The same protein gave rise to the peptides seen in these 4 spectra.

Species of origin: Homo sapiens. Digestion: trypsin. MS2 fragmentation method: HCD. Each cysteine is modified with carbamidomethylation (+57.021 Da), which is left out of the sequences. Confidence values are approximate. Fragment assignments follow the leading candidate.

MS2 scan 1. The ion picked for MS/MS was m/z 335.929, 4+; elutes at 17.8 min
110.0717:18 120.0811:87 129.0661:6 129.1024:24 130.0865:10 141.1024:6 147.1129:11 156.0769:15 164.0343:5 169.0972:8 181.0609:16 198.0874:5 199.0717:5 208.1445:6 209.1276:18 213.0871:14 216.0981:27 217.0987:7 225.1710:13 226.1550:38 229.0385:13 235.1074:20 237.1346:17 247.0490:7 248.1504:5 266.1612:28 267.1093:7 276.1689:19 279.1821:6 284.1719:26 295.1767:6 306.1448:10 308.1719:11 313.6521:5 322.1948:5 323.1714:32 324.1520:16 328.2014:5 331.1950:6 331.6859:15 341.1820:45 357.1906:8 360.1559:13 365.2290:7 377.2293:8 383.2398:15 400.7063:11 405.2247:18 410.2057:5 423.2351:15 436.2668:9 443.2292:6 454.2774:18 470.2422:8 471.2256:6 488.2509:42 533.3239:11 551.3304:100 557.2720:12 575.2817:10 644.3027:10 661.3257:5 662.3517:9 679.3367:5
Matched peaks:
y1+ +K 147.11
y2+ +H 284.17
y3+ +V 383.24
y4+ +A 454.28
y5+ +P 551.33
y5++ 276.17
b2+ +KP 226.16
b3+ +D 341.18
b4+ +F 488.25
b5+ +S 575.28
y1-H2O+ 129.10
y1-NH3+ 130.09
y2-H2O+ 266.16
y3-H2O+ 365.23
y4-H2O+ 436.27
y6-NH3++ 331.69
b2-H2O+ 208.14
b2-NH3+ 209.13
b3-H2O+ 323.17
b3-NH3+ 324.15
b4-H2O+ 470.24
b4-NH3+ 471.23
b5-H2O+ 557.27
b6-H2O+ 644.30
PA-CO internal 141.10
PA internal 169.10
SQ-H2O internal 198.09
PD internal 213.09
SQ internal 216.10
FS-H2O internal 217.10
FS internal 235.11
VH internal 237.13
AVH internal 308.17
PDF internal 360.16
PAVH internal 405.22
H immonium 110.07
F immonium 120.08
What it could be:
- KPDFSSQPAVHK, probability 0.99

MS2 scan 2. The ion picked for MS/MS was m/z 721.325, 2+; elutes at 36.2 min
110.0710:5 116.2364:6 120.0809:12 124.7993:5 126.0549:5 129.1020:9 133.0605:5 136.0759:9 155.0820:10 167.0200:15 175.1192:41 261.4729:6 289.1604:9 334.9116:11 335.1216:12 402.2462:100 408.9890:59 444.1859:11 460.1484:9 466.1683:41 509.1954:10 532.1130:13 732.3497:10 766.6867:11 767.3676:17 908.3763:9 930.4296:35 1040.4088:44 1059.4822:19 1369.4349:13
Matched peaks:
y1+ +R 175.12
y2+ +N 289.16
y3+ +I 402.25
y6+ +SYD 767.37
y7+ +Y 930.43
y8+ +E 1059.48
b9+ 1040.41
PG internal 155.08
Y immonium 136.08
What it could be:
- PPGMEYSYDINR, probability 0.99

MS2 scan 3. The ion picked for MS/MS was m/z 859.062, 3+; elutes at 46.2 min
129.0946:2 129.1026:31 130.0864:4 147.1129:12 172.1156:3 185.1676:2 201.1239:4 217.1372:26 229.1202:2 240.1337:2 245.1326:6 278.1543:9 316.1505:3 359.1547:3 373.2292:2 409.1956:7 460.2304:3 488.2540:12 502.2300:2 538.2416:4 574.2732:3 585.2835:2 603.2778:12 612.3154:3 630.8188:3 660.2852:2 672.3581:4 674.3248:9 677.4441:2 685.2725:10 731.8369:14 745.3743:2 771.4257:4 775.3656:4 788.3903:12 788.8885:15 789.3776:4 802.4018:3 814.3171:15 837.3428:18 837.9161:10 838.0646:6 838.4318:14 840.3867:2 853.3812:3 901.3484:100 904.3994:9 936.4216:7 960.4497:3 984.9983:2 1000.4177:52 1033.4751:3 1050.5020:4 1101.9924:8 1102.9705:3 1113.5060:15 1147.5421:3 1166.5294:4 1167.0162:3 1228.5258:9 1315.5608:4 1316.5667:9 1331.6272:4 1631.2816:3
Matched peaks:
y1+ +K 147.11
y2+ +M 278.15
y3+ +M 409.20
y4+ +E 538.24
y5+ +M[Oxidation] 685.27
y6+ +E 814.32
y7+ +S 901.35
y8+ +V 1000.42
y9+ +L 1113.51
y10+ +D 1228.53
y11+ +S 1315.56
y19++ 1101.99
b2+ +ML 245.13
b3+ +K 373.23
b4+ +D 488.25
b5+ +D 603.28
b6+ +A 674.32
b7+ +T 775.37
b8+ +E 904.40
b10+ +KD 1147.54
b10++ 574.27
b11++ +L 630.82
b13++ +SD 731.84
b14++ +L 788.39
b15++ +V 837.92
y1-H2O+ 129.10
y1-NH3+ 130.09
y8-CH4SO+ 936.42
a2+ 217.14
precursor-NH3+++ 853.38
LS internal 201.12
DL internal 229.12
DLS internal 316.15
KDD internal 359.15
b14++ isotope 788.89
What it could be:
- MLKDDATEKDLSDLVSEM[Oxidation]EMMK, probability 0.98

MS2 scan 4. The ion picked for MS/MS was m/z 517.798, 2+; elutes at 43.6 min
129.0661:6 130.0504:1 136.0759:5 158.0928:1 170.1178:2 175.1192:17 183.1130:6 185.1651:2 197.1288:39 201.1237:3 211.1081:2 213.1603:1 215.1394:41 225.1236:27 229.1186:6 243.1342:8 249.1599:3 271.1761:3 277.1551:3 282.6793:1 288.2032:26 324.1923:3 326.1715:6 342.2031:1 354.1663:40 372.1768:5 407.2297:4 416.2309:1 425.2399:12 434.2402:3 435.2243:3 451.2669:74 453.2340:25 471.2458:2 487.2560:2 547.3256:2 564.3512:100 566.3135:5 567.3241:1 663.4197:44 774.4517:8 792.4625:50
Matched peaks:
y1+ +R 175.12
y2+ +I 288.20
y3+ +Y 451.27
y4+ +L 564.35
y4++ 282.68
y5+ +V 663.42
y6+ +E 792.46
b2+ +EI 243.13
b3+ +E 372.18
b4+ +V 471.25
y1-NH3+ 158.09
y2-NH3+ 271.18
y3-NH3+ 434.24
y4-NH3+ 547.33
y6-H2O+ 774.45
b2-H2O+ 225.12
b3-H2O+ 354.17
b4-H2O+ 453.23
b5-H2O+ 566.31
a2+ 215.14
VL-CO internal 185.17
EV-CO internal 201.12
EV-H2O internal 211.11
VL internal 213.16
EV internal 229.12
LY-CO internal 249.16
LY internal 277.16
IEV-H2O internal 324.19
IEV internal 342.20
Y immonium 136.08
What it could be:
- EIEVLYIR, probability 0.99

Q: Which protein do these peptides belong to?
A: Fibroblast growth factor receptor 2 (FGFR2, P21802).

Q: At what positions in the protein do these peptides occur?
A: EIEVLYIR (323-330), KPDFSSQPAVHK (406-417), MLKDDATEKDLSDLVSEMEMMK (518-539), PPGMEYSYDINR (581-592).

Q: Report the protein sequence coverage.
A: The protein has 821 residues and they cover 54 of them (7%).